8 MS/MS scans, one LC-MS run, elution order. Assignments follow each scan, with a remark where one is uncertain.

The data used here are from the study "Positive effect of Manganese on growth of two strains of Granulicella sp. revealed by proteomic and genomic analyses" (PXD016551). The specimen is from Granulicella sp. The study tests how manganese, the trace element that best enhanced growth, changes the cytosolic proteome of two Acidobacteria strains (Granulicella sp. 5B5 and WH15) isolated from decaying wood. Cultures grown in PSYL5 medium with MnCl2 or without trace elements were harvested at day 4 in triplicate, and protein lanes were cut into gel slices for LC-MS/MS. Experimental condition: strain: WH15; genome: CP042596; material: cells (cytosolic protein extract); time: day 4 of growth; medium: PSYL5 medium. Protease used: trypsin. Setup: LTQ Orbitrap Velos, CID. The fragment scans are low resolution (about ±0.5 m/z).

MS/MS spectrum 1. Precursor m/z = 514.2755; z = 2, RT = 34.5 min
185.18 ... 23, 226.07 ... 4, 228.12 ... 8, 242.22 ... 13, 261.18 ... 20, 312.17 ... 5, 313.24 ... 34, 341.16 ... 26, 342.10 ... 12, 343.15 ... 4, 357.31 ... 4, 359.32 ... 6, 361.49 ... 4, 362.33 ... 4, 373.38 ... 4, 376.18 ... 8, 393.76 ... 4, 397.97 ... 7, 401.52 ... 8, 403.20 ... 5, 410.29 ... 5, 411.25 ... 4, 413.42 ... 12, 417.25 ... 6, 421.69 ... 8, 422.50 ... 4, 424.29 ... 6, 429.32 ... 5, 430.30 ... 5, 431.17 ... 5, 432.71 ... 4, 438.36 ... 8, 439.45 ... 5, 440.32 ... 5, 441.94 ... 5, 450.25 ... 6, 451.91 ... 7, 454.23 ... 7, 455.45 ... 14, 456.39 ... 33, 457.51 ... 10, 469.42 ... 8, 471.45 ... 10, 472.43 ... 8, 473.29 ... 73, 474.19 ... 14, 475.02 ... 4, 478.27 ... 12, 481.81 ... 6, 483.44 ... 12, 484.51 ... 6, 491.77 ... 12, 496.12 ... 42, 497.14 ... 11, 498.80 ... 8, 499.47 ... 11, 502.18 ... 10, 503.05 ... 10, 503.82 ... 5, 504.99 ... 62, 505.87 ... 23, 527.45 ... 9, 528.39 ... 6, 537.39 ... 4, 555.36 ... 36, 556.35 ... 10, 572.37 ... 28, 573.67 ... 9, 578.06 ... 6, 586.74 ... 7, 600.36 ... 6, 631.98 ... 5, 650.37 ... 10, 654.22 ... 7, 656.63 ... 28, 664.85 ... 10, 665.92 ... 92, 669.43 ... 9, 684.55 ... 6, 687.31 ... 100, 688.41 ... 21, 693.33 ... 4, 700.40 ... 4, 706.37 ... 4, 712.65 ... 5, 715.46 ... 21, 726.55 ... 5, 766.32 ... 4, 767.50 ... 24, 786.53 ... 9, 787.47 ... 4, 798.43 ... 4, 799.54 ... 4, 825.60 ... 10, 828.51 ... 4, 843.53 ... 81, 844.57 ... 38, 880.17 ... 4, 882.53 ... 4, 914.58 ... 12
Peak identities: 261.18 y2+, 376.18 y3+, 473.29 y4+, 572.37 y5+, 687.31 y6+, 786.53 y7+, 843.53 y8+, 914.58 y9+, 185.18 b2+, 242.22 b3+, 341.16 b4+, 456.39 b5+, 555.36 b6+, 767.50 b8+, 438.36 b5-H2O+, 537.39 b6-H2O+, 313.24 a4+, 504.99 prec-H2O++, 457.51 b5+ isotope, 474.19 y4+ isotope, 556.35 b6+ isotope, 688.41 y6+ isotope, 787.47 y7+ isotope, 844.57 y8+ isotope
Proposed peptide: IAGVDVPN[Deamidated]NK
Chance of being right: 0.90
Competing matches: IAGVDVPNN[Deamidated]K, 0.05
The peaks do not settle the modification site.
Modified residues: deamidation on N8
Calculated monoisotopic mass: 1026.5346 Da
Precursor error: +1.8 ppm
Explained intensity: 50%
Backbone bonds with an ion: 8 of 9

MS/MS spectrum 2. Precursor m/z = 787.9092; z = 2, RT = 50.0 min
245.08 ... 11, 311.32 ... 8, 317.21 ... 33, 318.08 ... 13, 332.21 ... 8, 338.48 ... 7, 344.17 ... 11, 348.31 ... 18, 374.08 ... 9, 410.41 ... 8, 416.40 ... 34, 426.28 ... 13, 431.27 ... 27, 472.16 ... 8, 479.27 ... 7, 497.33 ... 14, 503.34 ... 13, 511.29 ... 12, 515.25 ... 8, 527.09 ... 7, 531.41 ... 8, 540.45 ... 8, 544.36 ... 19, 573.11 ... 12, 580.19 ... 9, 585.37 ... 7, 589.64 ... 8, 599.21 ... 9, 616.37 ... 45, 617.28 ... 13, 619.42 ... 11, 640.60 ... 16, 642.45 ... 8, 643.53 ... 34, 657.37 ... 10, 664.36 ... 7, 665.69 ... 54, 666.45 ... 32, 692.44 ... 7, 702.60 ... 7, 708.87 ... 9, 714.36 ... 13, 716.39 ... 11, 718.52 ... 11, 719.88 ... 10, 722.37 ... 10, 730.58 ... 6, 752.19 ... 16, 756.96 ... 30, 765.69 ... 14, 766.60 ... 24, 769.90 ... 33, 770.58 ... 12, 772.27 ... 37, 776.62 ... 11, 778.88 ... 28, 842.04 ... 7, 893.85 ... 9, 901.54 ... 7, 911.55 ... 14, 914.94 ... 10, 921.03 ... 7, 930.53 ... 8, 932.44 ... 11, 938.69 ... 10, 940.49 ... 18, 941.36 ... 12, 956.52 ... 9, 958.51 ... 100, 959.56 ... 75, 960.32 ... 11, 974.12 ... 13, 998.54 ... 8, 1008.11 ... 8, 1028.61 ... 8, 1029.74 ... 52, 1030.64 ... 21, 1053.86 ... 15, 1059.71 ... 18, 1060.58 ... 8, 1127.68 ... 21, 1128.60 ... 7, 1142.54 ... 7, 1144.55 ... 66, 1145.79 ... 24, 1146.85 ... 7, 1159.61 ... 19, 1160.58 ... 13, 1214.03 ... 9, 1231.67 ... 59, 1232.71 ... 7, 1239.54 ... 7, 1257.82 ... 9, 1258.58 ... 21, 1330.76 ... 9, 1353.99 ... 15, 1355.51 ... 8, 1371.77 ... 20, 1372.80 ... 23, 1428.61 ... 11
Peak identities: 317.21 y3+, 416.40 y4+, 515.25 y5+, 643.53 y7+, 772.27 y8+, 901.54 y9+, 958.51 y10+, 1029.74 y11+, 1144.55 y12+, 573.11 y12++, 1231.67 y13+, 616.37 y13++, 1330.76 y14+, 665.69 y14++, 245.08 b2+, 344.17 b3+, 431.27 b4+, 932.44 b9+, 1159.61 b12+, 1258.58 b13+, 1371.77 b14+, 1428.61 b15+, 497.33 y5-H2O+, 599.21 b6-H2O+, 657.37 b7-NH3+, 1142.54 b12-NH3+, 778.88 prec-H2O++, 959.56 y10+ isotope, 1030.64 y11+ isotope, 1160.58 b12+ isotope, 1232.71 y13+ isotope
Proposed peptide: MIVSN[Deamidated]AGEEGAVVIGK
Chance of being right: 0.95
Modified residues: deamidation on N5
Calculated monoisotopic mass: 1573.8022 Da
Precursor error: +1.1 ppm
Explained intensity: 51%
Backbone bonds with an ion: 13 of 15

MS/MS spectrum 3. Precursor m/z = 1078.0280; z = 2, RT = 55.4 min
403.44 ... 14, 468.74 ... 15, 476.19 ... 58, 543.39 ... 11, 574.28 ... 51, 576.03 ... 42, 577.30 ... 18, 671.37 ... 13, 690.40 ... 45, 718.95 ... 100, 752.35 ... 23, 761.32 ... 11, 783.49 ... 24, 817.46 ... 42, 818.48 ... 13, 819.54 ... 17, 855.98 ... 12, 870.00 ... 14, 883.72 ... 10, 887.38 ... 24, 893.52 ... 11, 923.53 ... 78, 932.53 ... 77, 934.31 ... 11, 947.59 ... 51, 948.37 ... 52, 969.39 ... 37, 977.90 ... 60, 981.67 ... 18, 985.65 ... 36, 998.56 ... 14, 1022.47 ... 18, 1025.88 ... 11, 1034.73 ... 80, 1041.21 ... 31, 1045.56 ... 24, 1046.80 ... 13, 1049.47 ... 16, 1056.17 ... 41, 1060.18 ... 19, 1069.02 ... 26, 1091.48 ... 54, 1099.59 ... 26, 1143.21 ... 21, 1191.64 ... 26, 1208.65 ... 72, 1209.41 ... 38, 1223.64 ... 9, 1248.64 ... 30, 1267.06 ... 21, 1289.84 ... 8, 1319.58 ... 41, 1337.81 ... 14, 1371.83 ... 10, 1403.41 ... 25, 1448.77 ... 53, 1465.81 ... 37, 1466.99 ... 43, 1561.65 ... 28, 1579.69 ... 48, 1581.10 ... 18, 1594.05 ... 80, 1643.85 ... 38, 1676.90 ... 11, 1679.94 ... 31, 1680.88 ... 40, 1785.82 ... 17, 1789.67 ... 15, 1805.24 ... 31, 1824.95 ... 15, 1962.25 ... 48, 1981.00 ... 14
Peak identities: 817.46 y8+, 932.53 y9+, 1045.56 y10+, 1208.65 y11+, 1337.81 y12+, 1465.81 y13+, 1594.05 y14+, 977.90 y17++, 690.40 b6+, 947.59 b8+, 1223.64 b10+, 1466.99 b13+, 1579.69 b14+, 1680.88 b15+, 1981.00 b18+, 671.37 y6-H2O+, 1191.64 y11-NH3+, 1824.95 y16-NH3+, 1448.77 b13-H2O+ or y13-NH3+, 1069.02 prec-H2O++
Proposed peptide: TVLTM[Oxidation]QQQ[Deamidated]YLDGAITNGER
Chance of being right: 0.85
Competing matches: TVLTM[Oxidation]QQ[Deamidated]QYLDGAITNGER, 0.10
The peaks do not settle the modification site.
Modified residues: oxidation on M5 and deamidation on Q8
Calculated monoisotopic mass: 2154.0263 Da
Precursor error: +7.0 ppm
Explained intensity: 35%
Backbone bonds with an ion: 12 of 18

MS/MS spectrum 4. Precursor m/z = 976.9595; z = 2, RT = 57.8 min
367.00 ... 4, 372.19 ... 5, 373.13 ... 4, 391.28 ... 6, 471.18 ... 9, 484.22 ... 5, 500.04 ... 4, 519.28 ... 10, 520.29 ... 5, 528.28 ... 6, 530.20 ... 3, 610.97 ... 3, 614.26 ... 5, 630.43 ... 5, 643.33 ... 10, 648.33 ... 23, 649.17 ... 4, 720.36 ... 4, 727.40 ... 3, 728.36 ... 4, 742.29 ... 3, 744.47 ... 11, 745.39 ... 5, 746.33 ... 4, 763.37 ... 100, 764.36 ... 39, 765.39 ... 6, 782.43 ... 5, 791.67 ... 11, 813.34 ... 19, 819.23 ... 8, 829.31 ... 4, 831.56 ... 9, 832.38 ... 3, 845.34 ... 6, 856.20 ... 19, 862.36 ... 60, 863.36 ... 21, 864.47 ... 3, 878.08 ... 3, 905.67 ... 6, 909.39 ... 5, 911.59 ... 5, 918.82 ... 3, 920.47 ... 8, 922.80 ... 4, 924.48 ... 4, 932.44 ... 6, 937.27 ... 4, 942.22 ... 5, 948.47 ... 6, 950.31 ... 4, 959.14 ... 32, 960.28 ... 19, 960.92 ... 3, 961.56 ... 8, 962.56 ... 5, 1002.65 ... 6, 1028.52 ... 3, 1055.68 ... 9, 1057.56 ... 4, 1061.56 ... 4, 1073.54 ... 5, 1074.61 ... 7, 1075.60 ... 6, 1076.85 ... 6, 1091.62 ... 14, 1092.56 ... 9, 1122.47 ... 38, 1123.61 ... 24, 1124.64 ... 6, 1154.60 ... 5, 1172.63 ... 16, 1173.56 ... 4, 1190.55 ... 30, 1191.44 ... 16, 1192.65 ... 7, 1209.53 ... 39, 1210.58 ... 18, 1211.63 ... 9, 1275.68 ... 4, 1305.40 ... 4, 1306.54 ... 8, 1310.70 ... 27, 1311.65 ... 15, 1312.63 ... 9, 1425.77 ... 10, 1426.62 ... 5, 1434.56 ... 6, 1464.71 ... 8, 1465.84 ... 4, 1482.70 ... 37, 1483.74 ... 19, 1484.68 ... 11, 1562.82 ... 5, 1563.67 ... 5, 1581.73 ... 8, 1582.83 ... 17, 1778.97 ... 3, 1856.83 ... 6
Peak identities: 391.28 y3+, 519.28 y4+, 648.33 y5+, 763.37 y6+, 862.36 y7+, 1122.47 y9+, 720.36 y12++, 1091.62 b10+, 1190.55 b11+, 1434.56 b13+, 1562.82 b14+, 845.34 y7-NH3+, 1306.54 y11-H2O+, 813.34 b8-H2O+, 1073.54 b10-H2O+, 1172.63 b11-H2O+, 649.17 y5+ isotope, 764.36 y6+ isotope, 863.36 y7+ isotope, 1092.56 b10+ isotope, 1123.61 y9+ isotope, 1173.56 b11-H2O+ isotope, 1191.44 b11+ isotope, 1563.67 b14+ isotope
Proposed peptide: VEEVGDTTFLVDQ[Deamidated]QTDR
Chance of being right: 0.80
Competing matches: VEEVGDTTFLVDQQ[Deamidated]TDR, 0.20
The peaks do not settle the modification site.

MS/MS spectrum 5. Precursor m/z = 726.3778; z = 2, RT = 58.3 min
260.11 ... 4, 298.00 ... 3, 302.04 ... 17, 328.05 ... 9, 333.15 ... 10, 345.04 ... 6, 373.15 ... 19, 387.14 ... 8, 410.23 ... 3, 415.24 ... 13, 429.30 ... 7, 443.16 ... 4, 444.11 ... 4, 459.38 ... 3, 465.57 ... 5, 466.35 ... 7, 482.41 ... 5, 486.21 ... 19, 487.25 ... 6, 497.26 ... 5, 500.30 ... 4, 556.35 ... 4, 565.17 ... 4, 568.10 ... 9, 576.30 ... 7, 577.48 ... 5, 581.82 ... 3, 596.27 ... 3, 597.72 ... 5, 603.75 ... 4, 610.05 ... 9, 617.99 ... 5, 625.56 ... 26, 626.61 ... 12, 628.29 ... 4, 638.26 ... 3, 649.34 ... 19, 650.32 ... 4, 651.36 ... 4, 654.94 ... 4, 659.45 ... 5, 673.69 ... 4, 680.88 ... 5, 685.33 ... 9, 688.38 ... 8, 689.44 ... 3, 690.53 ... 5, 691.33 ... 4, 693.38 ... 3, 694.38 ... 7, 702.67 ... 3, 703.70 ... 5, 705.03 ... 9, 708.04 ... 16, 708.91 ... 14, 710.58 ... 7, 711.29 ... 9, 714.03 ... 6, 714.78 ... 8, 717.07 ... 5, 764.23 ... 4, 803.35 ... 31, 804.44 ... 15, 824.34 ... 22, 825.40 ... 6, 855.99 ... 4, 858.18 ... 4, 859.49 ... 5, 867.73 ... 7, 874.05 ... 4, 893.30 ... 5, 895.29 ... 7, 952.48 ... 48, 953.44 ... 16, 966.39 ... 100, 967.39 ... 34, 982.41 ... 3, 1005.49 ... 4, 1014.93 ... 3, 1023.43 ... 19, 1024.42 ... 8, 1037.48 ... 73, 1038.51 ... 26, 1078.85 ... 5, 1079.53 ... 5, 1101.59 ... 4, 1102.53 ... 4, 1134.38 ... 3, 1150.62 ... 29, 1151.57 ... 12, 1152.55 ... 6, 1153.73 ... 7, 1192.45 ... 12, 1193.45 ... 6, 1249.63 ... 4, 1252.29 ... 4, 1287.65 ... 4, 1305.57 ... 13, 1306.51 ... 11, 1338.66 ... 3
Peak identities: -
Proposed peptide: unknown

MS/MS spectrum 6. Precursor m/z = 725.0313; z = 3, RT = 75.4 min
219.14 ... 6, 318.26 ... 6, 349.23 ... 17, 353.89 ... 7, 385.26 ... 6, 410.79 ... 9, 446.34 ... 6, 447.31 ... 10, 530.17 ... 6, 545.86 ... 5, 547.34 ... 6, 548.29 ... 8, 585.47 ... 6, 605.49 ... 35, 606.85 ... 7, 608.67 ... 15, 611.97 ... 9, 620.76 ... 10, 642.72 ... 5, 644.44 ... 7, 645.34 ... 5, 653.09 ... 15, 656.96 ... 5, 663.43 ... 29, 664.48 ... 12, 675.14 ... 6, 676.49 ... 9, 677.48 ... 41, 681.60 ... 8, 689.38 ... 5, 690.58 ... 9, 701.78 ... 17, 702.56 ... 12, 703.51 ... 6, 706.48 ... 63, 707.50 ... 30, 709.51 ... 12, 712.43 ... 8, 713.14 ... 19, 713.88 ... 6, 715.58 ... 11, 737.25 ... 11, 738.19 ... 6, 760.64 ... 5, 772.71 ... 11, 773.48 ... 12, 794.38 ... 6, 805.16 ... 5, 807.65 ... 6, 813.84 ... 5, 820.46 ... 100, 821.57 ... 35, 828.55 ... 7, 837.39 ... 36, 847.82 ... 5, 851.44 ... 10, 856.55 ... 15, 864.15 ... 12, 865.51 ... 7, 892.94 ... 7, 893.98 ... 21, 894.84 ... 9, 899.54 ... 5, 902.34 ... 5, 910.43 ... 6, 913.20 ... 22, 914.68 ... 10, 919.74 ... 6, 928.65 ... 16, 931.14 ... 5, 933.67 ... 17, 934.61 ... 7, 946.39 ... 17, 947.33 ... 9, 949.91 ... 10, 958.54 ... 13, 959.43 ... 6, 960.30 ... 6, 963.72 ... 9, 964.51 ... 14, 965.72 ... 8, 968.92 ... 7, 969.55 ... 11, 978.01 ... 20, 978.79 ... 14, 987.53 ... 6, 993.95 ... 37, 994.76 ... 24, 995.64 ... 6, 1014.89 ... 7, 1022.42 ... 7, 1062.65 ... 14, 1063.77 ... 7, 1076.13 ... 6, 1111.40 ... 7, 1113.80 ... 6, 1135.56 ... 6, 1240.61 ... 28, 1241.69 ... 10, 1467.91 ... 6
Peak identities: -
Proposed peptide: unassigned

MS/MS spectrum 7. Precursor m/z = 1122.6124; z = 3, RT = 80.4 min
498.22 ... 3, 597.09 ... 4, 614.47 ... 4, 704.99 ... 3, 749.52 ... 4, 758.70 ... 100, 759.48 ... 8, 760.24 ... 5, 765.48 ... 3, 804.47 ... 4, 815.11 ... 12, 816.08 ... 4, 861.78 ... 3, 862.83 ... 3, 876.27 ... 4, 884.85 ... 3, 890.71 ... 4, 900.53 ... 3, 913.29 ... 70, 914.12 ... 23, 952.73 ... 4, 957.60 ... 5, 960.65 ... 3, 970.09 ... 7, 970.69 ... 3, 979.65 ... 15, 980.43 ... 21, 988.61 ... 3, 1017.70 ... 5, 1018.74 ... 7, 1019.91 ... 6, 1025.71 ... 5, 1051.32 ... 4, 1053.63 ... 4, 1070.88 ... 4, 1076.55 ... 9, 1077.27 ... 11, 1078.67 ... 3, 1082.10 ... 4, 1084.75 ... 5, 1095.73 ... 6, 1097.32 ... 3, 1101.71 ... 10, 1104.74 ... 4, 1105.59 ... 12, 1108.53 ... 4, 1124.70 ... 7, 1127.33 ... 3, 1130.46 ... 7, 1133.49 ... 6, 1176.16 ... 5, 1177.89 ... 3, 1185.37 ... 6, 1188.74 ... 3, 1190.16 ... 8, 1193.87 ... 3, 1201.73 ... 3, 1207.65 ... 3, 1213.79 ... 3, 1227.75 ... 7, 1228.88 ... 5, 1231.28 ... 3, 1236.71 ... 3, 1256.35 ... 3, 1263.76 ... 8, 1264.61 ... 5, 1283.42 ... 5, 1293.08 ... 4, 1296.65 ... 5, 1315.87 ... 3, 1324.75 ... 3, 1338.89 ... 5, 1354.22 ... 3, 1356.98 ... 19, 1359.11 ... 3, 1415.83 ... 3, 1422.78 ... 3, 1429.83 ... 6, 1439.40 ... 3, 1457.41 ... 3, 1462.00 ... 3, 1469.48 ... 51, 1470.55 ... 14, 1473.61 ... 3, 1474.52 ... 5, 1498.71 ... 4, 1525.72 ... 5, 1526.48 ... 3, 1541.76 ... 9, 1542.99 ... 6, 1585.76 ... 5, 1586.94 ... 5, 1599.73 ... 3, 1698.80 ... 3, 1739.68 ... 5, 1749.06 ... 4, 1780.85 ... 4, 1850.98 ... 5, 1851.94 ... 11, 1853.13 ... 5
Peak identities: 614.47 y6+, 758.70 y14++, 815.11 y15++, 913.29 y17++, 1076.55 y20++, 1190.16 y22++, 979.65 y26+++, 1101.71 b9+, 1541.76 b13+, 1850.98 b16+
Proposed peptide: SDNLPQWM[Oxidation]ILDVIPVIPPELRPLVPLDGGR
Chance of being right: 0.35

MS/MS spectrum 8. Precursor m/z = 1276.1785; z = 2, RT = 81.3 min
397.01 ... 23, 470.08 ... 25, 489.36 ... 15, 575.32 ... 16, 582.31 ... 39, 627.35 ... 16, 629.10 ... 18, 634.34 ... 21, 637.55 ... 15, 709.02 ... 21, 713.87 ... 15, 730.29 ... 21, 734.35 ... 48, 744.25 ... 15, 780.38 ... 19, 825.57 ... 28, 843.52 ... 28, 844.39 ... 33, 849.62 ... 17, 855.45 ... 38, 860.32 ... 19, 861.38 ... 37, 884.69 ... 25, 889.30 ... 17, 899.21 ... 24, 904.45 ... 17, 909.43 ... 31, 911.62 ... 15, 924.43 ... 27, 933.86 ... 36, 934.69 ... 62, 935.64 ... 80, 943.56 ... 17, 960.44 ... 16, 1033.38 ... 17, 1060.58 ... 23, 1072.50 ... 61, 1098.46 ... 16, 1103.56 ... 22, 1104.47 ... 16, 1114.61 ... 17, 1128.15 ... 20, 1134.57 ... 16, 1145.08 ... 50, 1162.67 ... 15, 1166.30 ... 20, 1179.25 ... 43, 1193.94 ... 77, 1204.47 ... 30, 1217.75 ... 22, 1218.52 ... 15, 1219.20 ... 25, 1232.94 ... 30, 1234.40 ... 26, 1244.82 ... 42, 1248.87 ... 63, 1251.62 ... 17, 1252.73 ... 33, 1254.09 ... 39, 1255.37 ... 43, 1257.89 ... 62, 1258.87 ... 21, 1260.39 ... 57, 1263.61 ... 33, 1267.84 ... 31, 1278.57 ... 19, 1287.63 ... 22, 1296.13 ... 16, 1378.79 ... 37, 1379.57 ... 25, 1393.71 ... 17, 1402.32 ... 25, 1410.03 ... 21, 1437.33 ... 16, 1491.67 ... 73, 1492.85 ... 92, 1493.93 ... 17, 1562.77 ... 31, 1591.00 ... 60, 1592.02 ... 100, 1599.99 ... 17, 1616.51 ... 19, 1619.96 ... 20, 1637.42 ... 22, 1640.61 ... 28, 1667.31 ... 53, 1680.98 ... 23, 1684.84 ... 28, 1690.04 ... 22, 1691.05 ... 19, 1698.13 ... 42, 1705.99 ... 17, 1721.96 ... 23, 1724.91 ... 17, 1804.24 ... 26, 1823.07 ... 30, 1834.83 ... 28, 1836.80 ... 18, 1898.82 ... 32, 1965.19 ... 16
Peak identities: 734.35 y6+, 934.69 y8+, 1033.38 y9+, 1134.57 y10+, 1263.61 y11+, 1378.79 y12+, 1491.67 y13+, 1591.00 y14+, 1690.04 y15+, 634.34 b7+, 861.38 b10+, 960.44 b11+, 1287.63 b14+, 489.36 y4-NH3+, 730.29 b9-H2O+, 843.52 b10-H2O+, 1691.05 y15+ isotope
Proposed peptide: AGTM[Oxidation]LGSGGIVVLDETVSIVEFALR at M+1
Chance of being right: 0.90
Modified residues: oxidation on M4
Calculated monoisotopic mass: 2549.3411 Da
Explained intensity: 19%
Backbone bonds with an ion: 10 of 24